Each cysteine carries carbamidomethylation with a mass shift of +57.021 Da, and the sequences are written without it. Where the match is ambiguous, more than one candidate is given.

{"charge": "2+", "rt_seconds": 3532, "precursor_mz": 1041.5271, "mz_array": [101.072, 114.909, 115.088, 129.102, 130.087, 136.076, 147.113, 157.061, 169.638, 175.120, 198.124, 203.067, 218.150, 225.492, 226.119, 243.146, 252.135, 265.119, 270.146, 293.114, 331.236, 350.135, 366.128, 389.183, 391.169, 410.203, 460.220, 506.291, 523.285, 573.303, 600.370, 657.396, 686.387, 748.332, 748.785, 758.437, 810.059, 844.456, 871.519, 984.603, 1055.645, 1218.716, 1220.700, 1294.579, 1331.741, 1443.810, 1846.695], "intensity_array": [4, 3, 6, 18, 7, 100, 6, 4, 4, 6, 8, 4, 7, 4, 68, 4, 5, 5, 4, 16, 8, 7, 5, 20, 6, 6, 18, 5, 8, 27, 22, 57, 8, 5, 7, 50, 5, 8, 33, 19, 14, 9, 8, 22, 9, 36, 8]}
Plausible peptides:
- SDYEGSPQYALITGPATLAK, confident
Modified residues: none
Elemental formula: C93H144N22O32
Share of listed intensity explained: 82%
Neutral mass: 2081.040 Da
Peak annotations: imm(Y) at 136.076, int. PQ at 226.119, y7 at 657.396, y8 at 758.437, y14 at 1443.810, y9 at 871.519, int. PQYAL at 573.303, y6 at 600.370, int. PQY at 389.183, y10 at 984.603, y1-H2O at 129.102, int. PQYA at 460.220, int. YE at 293.114, y11 at 1055.645, y12 at 1218.716, int. PQ-CO at 198.124, y3 at 331.236, int. PQYALI at 686.387, y2 at 218.150, int. YEG at 350.135, y1-NH3 at 130.087, y1 at 147.113, int. YE-CO at 265.119, b3 at 366.128, int. PAT-H2O at 252.135, b2 at 203.067, int. PAT at 270.146, imm(Q) at 101.072

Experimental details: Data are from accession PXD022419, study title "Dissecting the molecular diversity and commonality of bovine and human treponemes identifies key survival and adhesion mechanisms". Recorded for this sample: material: cell pellet. Digestion of the proteins employed trypsin. Mass spectrometer used: Q Exactive.